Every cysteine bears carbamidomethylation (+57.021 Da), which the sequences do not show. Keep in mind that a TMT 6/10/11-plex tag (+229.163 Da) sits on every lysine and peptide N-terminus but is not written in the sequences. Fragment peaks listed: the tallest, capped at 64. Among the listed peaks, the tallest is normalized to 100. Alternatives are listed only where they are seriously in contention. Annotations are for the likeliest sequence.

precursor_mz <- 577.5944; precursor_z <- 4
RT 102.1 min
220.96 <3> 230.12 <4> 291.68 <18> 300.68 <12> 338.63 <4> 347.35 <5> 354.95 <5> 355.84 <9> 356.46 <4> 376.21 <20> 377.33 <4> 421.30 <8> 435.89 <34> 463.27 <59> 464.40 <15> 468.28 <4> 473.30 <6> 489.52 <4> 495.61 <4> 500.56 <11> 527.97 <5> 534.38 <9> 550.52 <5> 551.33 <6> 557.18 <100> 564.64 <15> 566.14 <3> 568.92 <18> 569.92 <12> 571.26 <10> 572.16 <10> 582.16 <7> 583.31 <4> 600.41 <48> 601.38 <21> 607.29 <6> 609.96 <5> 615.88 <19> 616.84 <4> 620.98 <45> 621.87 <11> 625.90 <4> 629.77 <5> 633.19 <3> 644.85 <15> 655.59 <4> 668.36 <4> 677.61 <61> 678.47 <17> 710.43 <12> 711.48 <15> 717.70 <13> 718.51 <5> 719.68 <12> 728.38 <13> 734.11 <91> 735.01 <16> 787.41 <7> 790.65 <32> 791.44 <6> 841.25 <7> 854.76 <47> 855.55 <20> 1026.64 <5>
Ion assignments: 376.21 is y1 +K, 463.27 is y2 +S, 600.41 is y3 +H, 300.68 is y3^2, 728.38 is y4 +Q, 421.30 is y5^2 +L, 534.38 is y7^2 +LL, 719.68 is y10^2 +EQI, 435.89 is b5^2, 500.56 is b6^2 +E, 564.64 is b7^2 +Q, 620.98 is b8^2 +I, 677.61 is b9^2 +L, 734.11 is b10^2 +L, 790.65 is b11^2 +L, 854.76 is b12^2 +Q, 615.88 is b13^3 +H, 644.85 is b14^3 +S, 710.43 is y4-18 or y10-18^2, 377.33 is y1 M+1, 464.40 is y2 M+1, 601.38 is y3 M+1
Peptide call: RQQLDEQILLLQHSK
Probability: 99%
Modifications: only the fixed ones; Molecular formula: C96[13C]8H177N27[15N]2O29; Precursor error: +0.4 ppm; Intensity explained: 60%; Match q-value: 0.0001; Protein match: PALM2-AKAP2 fusion protein (PALM2AKAP2, Q9Y2D5); Protein positions: 28-42; Organism: Homo sapiens; Precursor neutral mass: 2306.348 Da; Order taken from the database: R1-D5

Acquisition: Biological source: Homo sapiens. The digesting enzyme was trypsin. Instrument: Orbitrap Fusion; fragmentation: CID. Low-resolution MS/MS; allow 0.5 m/z on fragment masses.